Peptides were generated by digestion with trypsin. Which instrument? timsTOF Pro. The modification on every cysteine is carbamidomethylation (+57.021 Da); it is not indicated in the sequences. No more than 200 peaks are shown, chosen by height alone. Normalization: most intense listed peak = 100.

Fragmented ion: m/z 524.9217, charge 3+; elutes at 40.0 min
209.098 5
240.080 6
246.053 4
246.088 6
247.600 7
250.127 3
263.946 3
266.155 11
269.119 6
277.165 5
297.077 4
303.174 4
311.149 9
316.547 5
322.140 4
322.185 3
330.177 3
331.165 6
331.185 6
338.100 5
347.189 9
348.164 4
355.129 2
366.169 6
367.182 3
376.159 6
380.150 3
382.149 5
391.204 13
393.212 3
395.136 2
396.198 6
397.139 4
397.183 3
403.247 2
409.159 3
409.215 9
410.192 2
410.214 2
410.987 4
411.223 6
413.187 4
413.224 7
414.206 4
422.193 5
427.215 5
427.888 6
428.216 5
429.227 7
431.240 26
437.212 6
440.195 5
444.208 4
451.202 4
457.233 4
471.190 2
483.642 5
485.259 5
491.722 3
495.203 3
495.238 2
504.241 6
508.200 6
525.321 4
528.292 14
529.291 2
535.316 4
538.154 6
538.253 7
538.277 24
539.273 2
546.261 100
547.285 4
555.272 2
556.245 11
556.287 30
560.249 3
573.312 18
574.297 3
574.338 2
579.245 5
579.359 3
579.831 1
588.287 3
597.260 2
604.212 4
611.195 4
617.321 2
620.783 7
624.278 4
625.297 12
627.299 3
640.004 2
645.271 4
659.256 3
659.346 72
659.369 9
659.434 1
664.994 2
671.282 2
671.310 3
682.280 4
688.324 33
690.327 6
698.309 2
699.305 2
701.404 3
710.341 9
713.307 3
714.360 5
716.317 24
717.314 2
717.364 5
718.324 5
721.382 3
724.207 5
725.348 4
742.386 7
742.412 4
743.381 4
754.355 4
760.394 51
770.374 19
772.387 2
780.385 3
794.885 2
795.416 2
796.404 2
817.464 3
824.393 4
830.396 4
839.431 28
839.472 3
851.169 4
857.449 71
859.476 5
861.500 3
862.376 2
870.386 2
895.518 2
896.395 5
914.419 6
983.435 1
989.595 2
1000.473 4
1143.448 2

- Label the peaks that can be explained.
    303.17 y2
  431.24 y3
  546.26 y4
  659.35 y5
  330.18 y5++
  760.39 y6
  857.45 y7
  429.23 y7++
  322.19 b3
  409.22 b4
  556.29 b5
  716.32 b6
  914.42 b8
  413.22 y3-H2O
  414.21 y3-NH3
  742.39 y6-H2O
  839.43 y7-H2O
  391.20 b4-H2O
  538.28 b5-H2O
  698.31 b6-H2O
  896.40 b8-H2O
  528.29 a5
  688.32 a6
  395.14 int. SFC
  427.22 int. PTLD
  410.21 b4 M+1
  529.29 a5 M+1

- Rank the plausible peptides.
    AHISFCPTLDQQR | almost certain

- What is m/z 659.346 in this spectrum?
  Assignment for m/z 659.346: y5, i.e. the last 5 residues (LDQQR), charge 1+.

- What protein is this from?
  Inter-alpha-trypsin inhibitor heavy chain H3 (LOC110527952, A0A8C7WC54, Oncorhynchus mykiss), residues 231 to 243; the same sequence is also encoded elsewhere (other genes: 3).

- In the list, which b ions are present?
  b3, b4, b5, b6 and b8.

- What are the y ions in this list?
  y2, y3, y4, y5, y6 and y7.